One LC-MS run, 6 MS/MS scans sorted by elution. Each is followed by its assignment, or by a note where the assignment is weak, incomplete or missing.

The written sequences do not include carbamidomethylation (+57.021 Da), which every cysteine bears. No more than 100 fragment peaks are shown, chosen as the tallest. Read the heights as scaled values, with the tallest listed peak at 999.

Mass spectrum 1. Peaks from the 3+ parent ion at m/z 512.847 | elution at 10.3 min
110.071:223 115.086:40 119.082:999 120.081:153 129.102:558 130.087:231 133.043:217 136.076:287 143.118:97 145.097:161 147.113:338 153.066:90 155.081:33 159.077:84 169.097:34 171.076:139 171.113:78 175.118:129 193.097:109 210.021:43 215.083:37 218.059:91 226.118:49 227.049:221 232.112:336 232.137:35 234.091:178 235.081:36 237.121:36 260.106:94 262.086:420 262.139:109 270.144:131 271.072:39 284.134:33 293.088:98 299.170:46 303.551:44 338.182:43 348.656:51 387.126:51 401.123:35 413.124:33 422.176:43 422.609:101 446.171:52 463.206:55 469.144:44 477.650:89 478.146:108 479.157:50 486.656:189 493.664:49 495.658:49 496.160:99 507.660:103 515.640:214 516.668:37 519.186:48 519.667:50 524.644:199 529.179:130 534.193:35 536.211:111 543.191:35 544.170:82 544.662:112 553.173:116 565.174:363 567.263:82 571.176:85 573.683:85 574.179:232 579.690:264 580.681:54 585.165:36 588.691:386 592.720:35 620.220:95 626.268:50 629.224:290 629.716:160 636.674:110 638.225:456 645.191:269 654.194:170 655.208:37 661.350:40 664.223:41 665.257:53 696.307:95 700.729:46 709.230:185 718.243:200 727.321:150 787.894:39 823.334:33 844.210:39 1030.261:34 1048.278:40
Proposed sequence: TCVADESAENCDK plus a calcium ion in place of two protons (+37.947 Da), site not determined [90%]
Explained peaks:
ion	m/z
y1	147.113
y2	262.139
y3	422.176
y4	536.211
y5	665.257
y7	823.334
y9^2	553.173
y10^2	588.691
y11^2	638.225
y12^2	718.243
b2	262.086
b5	585.165
y1-H2O	129.102
y1-NH3	130.087
y4-NH3	519.186
y9-H2O^2	544.170
y9-NH3^2	544.662
y10-H2O^2	579.690
y11-H2O^2	629.224
y11-NH3^2	629.716
y12-H2O^2	709.230
a2	234.091
imm C(cam)	133.043

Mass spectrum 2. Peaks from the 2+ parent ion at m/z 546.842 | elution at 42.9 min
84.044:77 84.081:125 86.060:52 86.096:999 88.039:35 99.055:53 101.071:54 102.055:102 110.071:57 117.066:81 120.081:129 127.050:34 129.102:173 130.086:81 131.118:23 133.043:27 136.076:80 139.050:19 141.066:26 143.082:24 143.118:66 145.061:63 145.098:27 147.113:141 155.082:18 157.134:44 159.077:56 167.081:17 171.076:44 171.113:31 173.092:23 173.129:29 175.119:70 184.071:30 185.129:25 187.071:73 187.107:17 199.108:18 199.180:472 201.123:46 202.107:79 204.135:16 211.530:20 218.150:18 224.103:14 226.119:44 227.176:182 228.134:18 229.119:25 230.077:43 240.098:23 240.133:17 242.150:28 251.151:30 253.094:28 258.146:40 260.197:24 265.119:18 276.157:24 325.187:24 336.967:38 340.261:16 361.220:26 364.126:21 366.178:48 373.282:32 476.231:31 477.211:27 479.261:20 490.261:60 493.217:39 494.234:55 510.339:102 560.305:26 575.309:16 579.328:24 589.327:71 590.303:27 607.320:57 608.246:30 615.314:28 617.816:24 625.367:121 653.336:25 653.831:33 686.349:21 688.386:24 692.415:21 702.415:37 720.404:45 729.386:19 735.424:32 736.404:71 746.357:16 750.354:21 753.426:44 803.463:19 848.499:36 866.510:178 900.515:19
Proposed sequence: LILQN[Deamidated]HILK [99%]
Residues the ladder does not order: none
Explained peaks:
ion	m/z
y1	147.113
y2	260.197
y3	373.282
y4	510.339
y5	625.367
y6	753.426
y7	866.510
b2	227.176
b3	340.261
b6	720.404
y1-H2O	129.102
y1-NH3	130.086
y6-NH3	736.404
a2	199.180
internal LQ	242.150
internal HI	251.151
internal N[Deamidated]H	253.094
internal N[Deamidated]HI	366.178
internal N[Deamidated]HIL	479.261
internal LQN[Deamidated]H	494.234
imm Q-NH3	84.044
imm K-NH3	84.081
imm L/I	86.096
imm Q	101.071
imm H	110.071

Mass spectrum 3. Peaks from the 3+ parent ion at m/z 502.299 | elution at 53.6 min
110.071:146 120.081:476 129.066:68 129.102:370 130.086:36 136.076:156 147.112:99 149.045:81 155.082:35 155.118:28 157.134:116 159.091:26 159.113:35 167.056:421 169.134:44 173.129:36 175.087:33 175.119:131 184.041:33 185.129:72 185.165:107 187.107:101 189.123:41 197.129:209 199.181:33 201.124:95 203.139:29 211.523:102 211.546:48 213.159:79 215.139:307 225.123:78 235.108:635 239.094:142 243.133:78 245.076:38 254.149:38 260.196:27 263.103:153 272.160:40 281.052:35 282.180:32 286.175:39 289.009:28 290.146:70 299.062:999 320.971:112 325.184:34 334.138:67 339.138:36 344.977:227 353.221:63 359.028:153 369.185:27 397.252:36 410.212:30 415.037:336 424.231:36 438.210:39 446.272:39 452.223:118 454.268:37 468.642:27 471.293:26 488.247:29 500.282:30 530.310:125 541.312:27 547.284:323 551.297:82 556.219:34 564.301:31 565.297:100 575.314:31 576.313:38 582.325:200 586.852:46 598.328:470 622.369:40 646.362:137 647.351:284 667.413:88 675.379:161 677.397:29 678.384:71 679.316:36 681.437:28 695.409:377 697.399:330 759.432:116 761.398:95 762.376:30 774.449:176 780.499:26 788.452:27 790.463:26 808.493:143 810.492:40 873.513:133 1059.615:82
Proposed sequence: [Delta:H(2)C(2)]-KGLEQLLVGGSHLK [35%] or something else [65%]
Explained peaks:
ion	m/z
y1	147.112
y2	260.196
y3	397.252
y5	541.312
y6	598.328
y7	697.399
y8	810.492
b1	155.118
b4	454.268
b5	582.325
b6	695.409
b7	808.493
y1-H2O	129.102
y1-NH3	130.086
b5-NH3	565.297
b6-H2O	677.397
b6-NH3	678.384
a6	667.413
a7	780.499
imm H	110.071

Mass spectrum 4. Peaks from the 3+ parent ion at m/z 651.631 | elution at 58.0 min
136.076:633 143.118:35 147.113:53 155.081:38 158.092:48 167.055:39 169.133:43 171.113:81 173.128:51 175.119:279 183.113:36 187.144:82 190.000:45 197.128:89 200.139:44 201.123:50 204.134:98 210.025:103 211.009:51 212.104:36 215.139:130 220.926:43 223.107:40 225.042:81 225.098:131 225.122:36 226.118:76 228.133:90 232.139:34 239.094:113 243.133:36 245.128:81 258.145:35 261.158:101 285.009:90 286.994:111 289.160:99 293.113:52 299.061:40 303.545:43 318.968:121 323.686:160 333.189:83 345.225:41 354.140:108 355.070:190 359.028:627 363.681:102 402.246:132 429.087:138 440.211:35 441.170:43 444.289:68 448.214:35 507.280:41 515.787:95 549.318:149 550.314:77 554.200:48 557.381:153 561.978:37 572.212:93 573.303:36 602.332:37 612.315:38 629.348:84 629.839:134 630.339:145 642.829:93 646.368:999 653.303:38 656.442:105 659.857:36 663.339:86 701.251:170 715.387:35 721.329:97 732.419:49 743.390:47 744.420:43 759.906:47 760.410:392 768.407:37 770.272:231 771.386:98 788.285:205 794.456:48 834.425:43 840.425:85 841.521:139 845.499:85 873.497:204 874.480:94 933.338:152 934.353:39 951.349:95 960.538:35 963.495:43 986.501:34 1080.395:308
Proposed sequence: SHESMESYELNPFINR [99%]
Residues the ladder does not order: S1-H2
Explained peaks:
ion	m/z
y1	175.119
y2	289.160
y3	402.246
y4	549.318
y5	646.368
y5^2	323.686
y6	760.410
y7	873.497
b2	225.098
b3	354.140
b4	441.170
b5	572.212
b6	701.251
b7	788.285
b8	951.349
b9	1080.395
y1-NH3	158.092
y5-NH3	629.348
y6-NH3	743.390
b5-H2O	554.200
b7-H2O	770.272
b8-H2O	933.338
internal LN-CO	200.139
internal NP	212.104
internal EL-CO	215.139
internal EL-H2O	225.122
internal LN	228.133
internal EL	243.133
internal PF	245.128
internal FI	261.158
internal YE	293.113
imm Y	136.076

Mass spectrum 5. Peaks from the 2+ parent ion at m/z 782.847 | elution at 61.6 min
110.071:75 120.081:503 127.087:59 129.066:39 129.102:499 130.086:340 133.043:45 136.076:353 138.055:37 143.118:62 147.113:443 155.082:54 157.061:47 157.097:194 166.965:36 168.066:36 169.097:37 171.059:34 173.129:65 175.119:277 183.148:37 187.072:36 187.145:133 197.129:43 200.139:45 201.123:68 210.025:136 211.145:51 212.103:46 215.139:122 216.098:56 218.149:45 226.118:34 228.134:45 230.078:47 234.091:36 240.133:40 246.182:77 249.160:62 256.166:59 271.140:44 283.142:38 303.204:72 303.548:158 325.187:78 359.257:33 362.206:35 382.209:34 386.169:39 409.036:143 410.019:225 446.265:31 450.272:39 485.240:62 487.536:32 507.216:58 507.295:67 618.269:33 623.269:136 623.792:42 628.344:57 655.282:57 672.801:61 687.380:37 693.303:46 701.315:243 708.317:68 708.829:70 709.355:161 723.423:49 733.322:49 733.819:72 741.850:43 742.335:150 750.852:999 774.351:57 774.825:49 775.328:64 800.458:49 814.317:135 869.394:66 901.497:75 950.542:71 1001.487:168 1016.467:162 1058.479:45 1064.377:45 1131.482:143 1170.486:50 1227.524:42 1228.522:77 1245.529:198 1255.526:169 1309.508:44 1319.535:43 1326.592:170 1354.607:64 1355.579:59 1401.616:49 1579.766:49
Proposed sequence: VGVNDFCPM[Oxidation]GFGVK and a sodium ion in place of a proton (+21.982 Da), position not fixed by the fragments [65%] or VGVNDFCP[Oxidation]MGFGVK with a sodium ion in place of a proton (+21.982 Da); the site is not settled [20%]
Explained peaks, taking the likeliest candidate:
ion	m/z
y1	147.113
y2	246.182
y3	303.204
y4	450.272
y5	507.295
y9	1058.479
y13^2	733.322
b2	157.097
b3	256.166
b5	507.216
b7	814.317
b12	1319.535
y1-NH3	130.086
y7-CH4SO	687.380
y11-CH4SO	1245.529
y13-CH4SO	1401.616
y13-CH4SO^2	701.315
b12-CH4SO	1255.526
a2	129.102
parent-CH4SO^2	750.852
internal GVN	271.140
imm F	120.081
imm C(cam)	133.043
y13^2+i	733.819

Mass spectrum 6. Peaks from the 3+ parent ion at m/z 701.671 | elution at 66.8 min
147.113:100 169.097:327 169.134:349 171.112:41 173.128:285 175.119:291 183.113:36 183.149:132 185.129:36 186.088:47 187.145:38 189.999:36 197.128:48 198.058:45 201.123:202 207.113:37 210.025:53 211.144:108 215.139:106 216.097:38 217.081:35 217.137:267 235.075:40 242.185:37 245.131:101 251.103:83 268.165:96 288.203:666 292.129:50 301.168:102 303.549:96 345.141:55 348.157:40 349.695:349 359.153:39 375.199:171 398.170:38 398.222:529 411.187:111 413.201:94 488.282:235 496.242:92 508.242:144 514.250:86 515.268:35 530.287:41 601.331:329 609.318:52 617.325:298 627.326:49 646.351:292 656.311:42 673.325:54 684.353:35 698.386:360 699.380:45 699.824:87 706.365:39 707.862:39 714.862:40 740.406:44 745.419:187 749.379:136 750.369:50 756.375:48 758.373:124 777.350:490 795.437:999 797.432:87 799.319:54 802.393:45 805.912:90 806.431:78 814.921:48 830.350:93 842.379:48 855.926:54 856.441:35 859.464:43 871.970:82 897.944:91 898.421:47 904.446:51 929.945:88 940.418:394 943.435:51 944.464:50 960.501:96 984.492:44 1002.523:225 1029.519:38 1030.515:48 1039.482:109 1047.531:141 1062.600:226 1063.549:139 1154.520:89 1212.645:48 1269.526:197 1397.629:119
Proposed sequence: LMM[Oxidation]SLLKDDVYCELAER as its M+1 isotope [98%]
Residues the ladder does not order: L1-M2, S4-L6, A15-E16
Explained peaks:
ion	m/z
y1	175.119
y3	375.199
y4	488.282
y5	617.325
y6	777.350
y7	940.418
y8	1039.482
y9	1154.520
y10	1269.526
y11	1397.629
y14^2	855.926
b2	245.131
a2	217.137
internal M[Oxidation]SL	348.157
internal KDD	359.153

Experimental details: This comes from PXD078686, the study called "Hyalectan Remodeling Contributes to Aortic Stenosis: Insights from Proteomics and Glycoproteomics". Taxonomy: Homo sapiens. Experimental condition: material: aortic valve leaflet; extract: 4 M guanidine hydrochloride extract (core matrisome), deglycosylated. Digestion enzyme: trypsin. Spectra from Q Exactive HF, fragmentation method HCD.